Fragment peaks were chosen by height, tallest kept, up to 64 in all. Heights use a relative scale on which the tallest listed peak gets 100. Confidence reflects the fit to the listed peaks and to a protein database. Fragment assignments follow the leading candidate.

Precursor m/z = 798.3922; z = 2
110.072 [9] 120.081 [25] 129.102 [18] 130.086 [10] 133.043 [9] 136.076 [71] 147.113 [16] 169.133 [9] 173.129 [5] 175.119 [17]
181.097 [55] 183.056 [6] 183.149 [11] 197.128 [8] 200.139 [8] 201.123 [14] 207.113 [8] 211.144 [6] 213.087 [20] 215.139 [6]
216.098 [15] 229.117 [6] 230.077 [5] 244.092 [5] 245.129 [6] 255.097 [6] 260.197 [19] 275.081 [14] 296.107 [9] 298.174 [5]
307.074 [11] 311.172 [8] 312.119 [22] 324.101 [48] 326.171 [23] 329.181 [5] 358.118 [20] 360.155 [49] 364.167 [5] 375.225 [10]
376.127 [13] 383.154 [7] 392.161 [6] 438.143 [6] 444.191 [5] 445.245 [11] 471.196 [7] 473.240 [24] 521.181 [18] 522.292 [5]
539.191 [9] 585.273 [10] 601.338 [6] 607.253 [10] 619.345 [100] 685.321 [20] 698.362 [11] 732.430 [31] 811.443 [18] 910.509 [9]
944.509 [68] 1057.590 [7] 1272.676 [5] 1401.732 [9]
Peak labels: 147.11 -> y1 +K, 260.20 -> y2 +L, 375.23 -> y3 +D, 522.29 -> y4 +F, 619.35 -> y5 +P, 732.43 -> y6 +I, 944.51 -> y8 +PD, 1057.59 -> y9 +L, 1272.68 -> y11 +NT, 324.10 -> b2 +YC(cam), 438.14 -> b3 +N, 539.19 -> b4 +T, 129.10 -> y1-H2O, 130.09 -> y1-NH3, 601.34 -> y5-H2O, 521.18 -> b4-H2O, 296.11 -> a2, 183.15 -> int LP-CO, 197.13 -> int TL-H2O, 201.12 -> int DI-CO, 211.14 -> int LP, 213.09 -> int PD, 215.14 -> int TL, 216.10 -> int NT, 229.12 -> int DI, 245.13 -> int PF, 275.08 -> int C(cam)N, 311.17 -> int NTL-H2O, 326.17 -> int LPD, 329.18 -> int NTL, 358.12 -> int C(cam)NT-H2O, 360.16 -> int PFD, 376.13 -> int C(cam)NT, 473.24 -> int DIPF, 685.32 -> int PDIPFD, 120.08 -> imm(F), 133.04 -> imm(C(cam)), 136.08 -> imm(Y)
Best match: YC(cam)NTLPDIPFDLK, probability 99%
Modifications: carbamidomethylation on C2
Mass error: -0.2 ppm
Share of listed intensity explained: 73%
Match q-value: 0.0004
Precursor neutral mass: 1594.770 Da
Residues the ladder does not order: Y1-C2, P6-D7

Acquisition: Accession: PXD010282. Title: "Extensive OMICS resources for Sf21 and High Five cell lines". Species listed for the study: Spodoptera frugiperda and Trichoplusia ni. Digest: trypsin. These are deconvoluted peaks, so an ion of higher charge, the precursor included, can appear at its 1+ m/z.